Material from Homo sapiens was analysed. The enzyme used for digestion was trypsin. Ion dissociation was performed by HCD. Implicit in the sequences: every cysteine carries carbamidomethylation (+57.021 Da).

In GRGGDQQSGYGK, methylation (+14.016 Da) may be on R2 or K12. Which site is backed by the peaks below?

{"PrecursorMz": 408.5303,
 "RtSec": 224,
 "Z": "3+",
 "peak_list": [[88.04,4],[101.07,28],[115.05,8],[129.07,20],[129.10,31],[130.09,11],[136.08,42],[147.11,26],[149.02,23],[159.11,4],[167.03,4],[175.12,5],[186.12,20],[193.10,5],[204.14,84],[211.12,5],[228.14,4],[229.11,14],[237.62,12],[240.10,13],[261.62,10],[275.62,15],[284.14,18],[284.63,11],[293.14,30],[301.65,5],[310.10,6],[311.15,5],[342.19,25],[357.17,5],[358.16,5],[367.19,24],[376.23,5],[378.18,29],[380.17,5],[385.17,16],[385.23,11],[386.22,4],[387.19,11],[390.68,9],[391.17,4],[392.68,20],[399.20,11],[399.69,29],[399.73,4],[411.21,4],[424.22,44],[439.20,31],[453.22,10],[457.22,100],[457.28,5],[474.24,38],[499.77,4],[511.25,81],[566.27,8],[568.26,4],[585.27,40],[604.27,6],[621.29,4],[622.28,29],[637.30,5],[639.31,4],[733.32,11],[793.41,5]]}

Result: site R2, GR(+14.02)GGDQQSGYGK. The evidence from y2 at 204.14, b5 at 457.22 and y5 at 511.25 fits R2 and not K12.

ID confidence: firm, 99%
Assigned peaks: imm(D) (88.04) | imm(Q) (101.07) | internal-GG (115.05) | y1-H2O (129.10) | y1-NH3 (130.09) | imm(Y) (136.08) | y1 (147.11) | y2-H2O (186.12) | y2 (204.14) | b2-NH3 (211.12) | b2 (228.14) | b5++ (229.11) | b6-H2O++ (284.14) | b6-NH3++ (284.63) | b6++ (293.14) | y6-H2O++ (311.15) | b4 (342.19) | b7++ (357.17) | y3 (367.19) | y4 (424.22) | b5-H2O (439.20) | b5 (457.22) | y5 (511.25) | b6-NH3 (568.26) | b6 (585.27) | y6-H2O (621.29) | y6-NH3 (622.28) | y6 (639.31)